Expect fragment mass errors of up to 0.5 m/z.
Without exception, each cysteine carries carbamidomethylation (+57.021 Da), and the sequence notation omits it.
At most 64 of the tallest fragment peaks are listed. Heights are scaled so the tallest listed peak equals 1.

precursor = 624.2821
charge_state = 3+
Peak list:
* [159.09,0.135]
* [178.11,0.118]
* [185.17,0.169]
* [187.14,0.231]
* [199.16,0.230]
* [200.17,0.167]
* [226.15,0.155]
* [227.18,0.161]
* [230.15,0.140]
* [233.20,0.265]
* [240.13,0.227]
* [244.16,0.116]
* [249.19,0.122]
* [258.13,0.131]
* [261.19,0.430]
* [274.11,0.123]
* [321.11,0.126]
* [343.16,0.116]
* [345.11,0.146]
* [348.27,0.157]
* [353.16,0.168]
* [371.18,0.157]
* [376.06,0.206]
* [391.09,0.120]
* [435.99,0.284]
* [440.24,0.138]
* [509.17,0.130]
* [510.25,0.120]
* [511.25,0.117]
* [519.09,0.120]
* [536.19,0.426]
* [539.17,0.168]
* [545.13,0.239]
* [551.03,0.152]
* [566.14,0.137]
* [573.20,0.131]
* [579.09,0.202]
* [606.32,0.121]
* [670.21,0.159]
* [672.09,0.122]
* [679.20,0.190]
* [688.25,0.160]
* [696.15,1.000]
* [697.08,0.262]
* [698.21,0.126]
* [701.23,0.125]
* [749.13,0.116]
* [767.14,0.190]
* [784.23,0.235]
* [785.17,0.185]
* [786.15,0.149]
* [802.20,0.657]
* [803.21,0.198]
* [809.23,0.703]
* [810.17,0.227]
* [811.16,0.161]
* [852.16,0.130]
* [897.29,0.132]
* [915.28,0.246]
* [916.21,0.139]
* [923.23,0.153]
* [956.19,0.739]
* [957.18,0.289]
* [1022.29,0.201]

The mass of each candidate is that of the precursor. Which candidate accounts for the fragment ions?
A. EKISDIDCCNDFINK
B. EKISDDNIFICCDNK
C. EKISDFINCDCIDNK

Answer: B, EKISDDNIFICCDNK. How many b and y ions does each candidate match? 8 for A, 14 for B and 5 for C.

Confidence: 0.99
Ion assignments:
| m/z | ion |
|---|---|
| 261.19 | y2 +NK |
| 376.06 | y3 +D |
| 536.19 | y4 +C |
| 696.15 | y5 +C |
| 809.23 | y6 +I |
| 956.19 | y7 +F |
| 258.13 | b2 +EK |
| 371.18 | b3 +I |
| 573.20 | b5 +SD |
| 688.25 | b6 +D |
| 802.20 | b7 +N |
| 915.28 | b8 +I |
| 519.09 | y4-17 |
| 240.13 | b2-18 |
| 353.16 | b3-18 |
| 440.24 | b4-18 |
| 670.21 | b6-18 |
| 343.16 | a3 |
| 697.08 | y5 13C |
| 803.21 | b7 13C |
| 810.17 | y6 13C |
| 916.21 | b8 13C |
| 957.18 | y7 13C |